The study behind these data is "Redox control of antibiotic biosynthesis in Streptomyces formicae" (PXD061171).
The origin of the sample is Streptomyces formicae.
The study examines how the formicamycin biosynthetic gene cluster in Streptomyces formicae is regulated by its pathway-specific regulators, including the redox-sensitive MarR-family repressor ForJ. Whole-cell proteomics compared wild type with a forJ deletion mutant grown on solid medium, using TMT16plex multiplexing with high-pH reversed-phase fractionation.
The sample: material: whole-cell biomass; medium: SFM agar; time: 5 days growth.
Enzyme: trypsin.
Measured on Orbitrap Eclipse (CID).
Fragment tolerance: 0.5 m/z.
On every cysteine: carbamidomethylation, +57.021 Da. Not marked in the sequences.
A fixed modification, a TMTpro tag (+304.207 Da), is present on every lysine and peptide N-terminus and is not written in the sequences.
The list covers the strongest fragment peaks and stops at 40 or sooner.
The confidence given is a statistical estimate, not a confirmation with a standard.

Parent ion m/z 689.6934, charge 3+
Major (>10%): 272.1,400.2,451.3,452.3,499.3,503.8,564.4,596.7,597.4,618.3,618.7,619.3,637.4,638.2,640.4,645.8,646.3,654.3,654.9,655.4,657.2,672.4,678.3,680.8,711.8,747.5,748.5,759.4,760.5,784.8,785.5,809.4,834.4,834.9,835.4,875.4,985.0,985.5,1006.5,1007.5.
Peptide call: TLVCEVWDGGFVQPR (90%)
Chemical formula: C87[13C]7H144N22[15N]2O26S | Matched intensity: 34% | Species: Streptomyces formicae | Precursor neutral mass: 2066.058 Da | Residues whose order the peaks leave open: T1-V3, C4-V6, P14-R15
Ion assignments:
y2	272.1
y3	400.2
y4	499.3
b7^2+	596.7
b3	618.3
y5	646.3
b8^2+	654.3
b10^2+	711.8
y7	760.5
b11^2+	784.8
b12^2+	834.9
y8	875.4
b6	1006.5
b6 isotope	1007.5